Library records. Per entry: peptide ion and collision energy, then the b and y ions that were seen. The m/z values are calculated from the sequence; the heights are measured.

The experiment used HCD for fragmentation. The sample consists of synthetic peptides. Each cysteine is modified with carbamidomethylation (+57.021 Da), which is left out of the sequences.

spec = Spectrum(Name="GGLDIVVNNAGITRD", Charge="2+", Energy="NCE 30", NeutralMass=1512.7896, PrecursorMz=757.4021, mz_array=[228.134, 290.146, 343.161, 391.194, 456.245, 504.278, 555.314, 561.299, 632.336, 654.382, 746.379, 860.422, 953.505, 959.490, 1058.559, 1171.643, 1286.670], intensity_array=[14, 5, 78, 16, 35, 5, 18, 21, 14, 5, 19, 66, 1, 100, 85, 13, 9], assignment=["b3", "y2", "b4", "y3", "b5", "y4", "b6", "y5", "y6", "b7", "y7", "y8", "b10", "y9", "y10", "y11", "y12"])

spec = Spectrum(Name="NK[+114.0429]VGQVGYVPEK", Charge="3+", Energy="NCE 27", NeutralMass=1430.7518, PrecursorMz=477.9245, mz_array=[147.113, 187.108, 228.632, 236.642, 257.143, 276.155, 318.174, 321.172, 346.684, 357.188, 370.706, 373.208, 396.219, 456.257, 472.277, 480.749, 513.278, 538.293, 635.340, 641.337, 643.330, 692.361, 740.405, 791.430, 797.426, 919.488, 960.490, 976.510], intensity_array=[8, 2, 3, 1, 2, 3, 2, 6, 2, 19, 2, 100, 4, 15, 25, 3, 7, 3, 19, 58, 1, 96, 5, 22, 8, 1, 6, 3], assignment=["y1", "y3^2+", "b3^2+", "y4^2+", "b4^2+", "y2", "y5^2+", "b5^2+", "y6^2+", "b2", "b6^2+", "y3", "y7^2+", "b3", "y4", "b8^2+", "b4", "y10^2+", "y5", "b5", "b11^2+", "y6", "b6", "y7", "b7", "y8", "b8", "y9"])

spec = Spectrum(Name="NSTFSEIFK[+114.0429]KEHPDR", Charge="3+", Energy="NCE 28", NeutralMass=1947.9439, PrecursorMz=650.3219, mz_array=[175.119, 202.082, 387.199, 391.201, 512.270, 524.258, 585.804, 642.346, 653.300, 706.868, 750.384, 781.395, 823.918, 874.442, 917.958, 1170.601], intensity_array=[31, 27, 28, 8, 14, 22, 22, 22, 14, 25, 97, 11, 99, 100, 33, 8], assignment=["y1", "b2", "y3", "y6^2+", "y7^2+", "y4", "y8^2+", "y9^2+", "y5", "y10^2+", "y11^2+", "y6", "y12^2+", "y13^2+", "y14^2+", "y8"])

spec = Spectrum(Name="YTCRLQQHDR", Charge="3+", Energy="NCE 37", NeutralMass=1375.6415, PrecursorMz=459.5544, mz_array=[175.119, 214.106, 265.118, 290.146, 427.205, 476.757, 555.263, 556.773, 581.250, 607.296, 683.322, 796.406, 822.393], intensity_array=[79, 6, 5, 13, 16, 9, 16, 56, 6, 100, 11, 23, 6], assignment=["y1", "y3^2+", "b2", "y2", "y3", "y7^2+", "y4", "y8^2+", "b4", "y9^2+", "y5", "y6", "b6"])

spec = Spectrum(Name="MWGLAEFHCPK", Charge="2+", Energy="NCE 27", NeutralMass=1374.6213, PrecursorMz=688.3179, mz_array=[147.113, 244.166, 318.127, 375.149, 404.196, 444.705, 488.233, 529.758, 541.255, 559.270, 622.798, 817.366, 888.403, 972.440, 1001.487, 1058.509, 1132.470], intensity_array=[16, 46, 29, 40, 19, 6, 9, 26, 13, 11, 33, 27, 54, 7, 11, 100, 6], assignment=["y1", "y2", "b2", "b3", "y3", "y7^2+", "b4", "y9^2+", "y4", "b5", "y10^2+", "y6", "y7", "b8", "y8", "y9", "b9"])

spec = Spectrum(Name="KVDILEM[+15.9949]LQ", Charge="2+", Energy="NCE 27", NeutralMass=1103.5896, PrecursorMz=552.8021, mz_array=[147.076, 228.171, 260.160, 343.198, 349.708, 407.196, 423.225, 456.282, 479.768, 536.238, 569.366, 649.323, 698.408, 762.407, 845.444, 958.528], intensity_array=[100, 4, 40, 13, 3, 20, 41, 30, 3, 11, 32, 17, 27, 3, 61, 65], assignment=["y1", "b2", "y2", "b3", "b6^2+", "y3", "b7^2+", "b4", "b8^2+", "y4", "b5", "y5", "b6", "y6", "b7", "b8"])

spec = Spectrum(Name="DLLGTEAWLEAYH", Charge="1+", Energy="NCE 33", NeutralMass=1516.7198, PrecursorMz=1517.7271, mz_array=[156.077, 229.118, 319.140, 342.202, 390.177, 399.224, 519.220, 629.314, 632.304, 700.351, 818.383, 886.430, 889.420, 999.515, 1128.557, 1176.532, 1199.594], intensity_array=[100, 25, 65, 17, 68, 7, 62, 30, 72, 84, 50, 62, 31, 36, 18, 11, 15], assignment=["y1", "b2", "y2", "b3", "y3", "b4", "y4", "b6", "y5", "b7", "y6", "b8", "y7", "b9", "b10", "y10", "b11"])

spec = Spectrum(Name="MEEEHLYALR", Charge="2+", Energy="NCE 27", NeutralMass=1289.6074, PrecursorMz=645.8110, mz_array=[175.119, 261.090, 288.203, 359.240, 386.727, 390.133, 451.248, 515.769, 519.176, 522.303, 580.291, 635.388, 656.234, 769.319, 772.446, 901.489, 932.382, 1003.419, 1030.532, 1116.503, 1159.574], intensity_array=[36, 65, 13, 38, 44, 36, 21, 79, 17, 94, 59, 100, 45, 39, 89, 42, 15, 14, 60, 12, 21], assignment=["y1", "b2", "y2", "y3", "y6^2+", "b3", "y7^2+", "y8^2+", "b4", "y4", "y9^2+", "y5", "b5", "b6", "y6", "y7", "b7", "b8", "y8", "b9", "y9"])

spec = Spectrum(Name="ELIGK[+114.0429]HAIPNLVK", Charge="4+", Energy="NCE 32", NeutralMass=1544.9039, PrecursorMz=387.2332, mz_array=[147.113, 180.136, 243.134, 246.181, 285.684, 326.191, 359.265, 446.274, 473.308, 567.343, 570.361, 595.854, 683.445, 754.482, 863.473, 891.541, 976.557], intensity_array=[100, 12, 11, 70, 16, 6, 29, 11, 15, 7, 46, 6, 4, 6, 4, 5, 4], assignment=["y1", "y3^2+", "b2", "y2", "y5^2+", "b8^3+", "y3", "y8^2+", "y4", "y9^2+", "y5", "y10^2+", "y6", "y7", "b7", "y8", "b8"])

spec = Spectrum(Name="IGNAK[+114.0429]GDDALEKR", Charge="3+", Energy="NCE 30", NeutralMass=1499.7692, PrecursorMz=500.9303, mz_array=[171.113, 175.119, 273.174, 285.156, 303.214, 308.692, 356.193, 366.206, 423.719, 432.257, 443.207, 452.230, 545.341, 573.299, 598.331, 608.818, 616.378, 665.839, 694.350, 731.405, 770.379, 846.432, 885.406, 903.453, 956.443], intensity_array=[10, 7, 5, 6, 13, 15, 2, 8, 2, 12, 2, 22, 11, 29, 4, 28, 9, 33, 100, 8, 2, 4, 3, 34, 3], assignment=["b2", "y1", "y4^2+", "b3", "y2", "y5^2+", "b4", "y6^2+", "y7^2+", "y3", "b8^2+", "y8^2+", "y4", "y9^2+", "b5", "y10^2+", "y5", "y11^2+", "y12^2+", "y6", "b7", "y7", "b8", "y8", "b9"])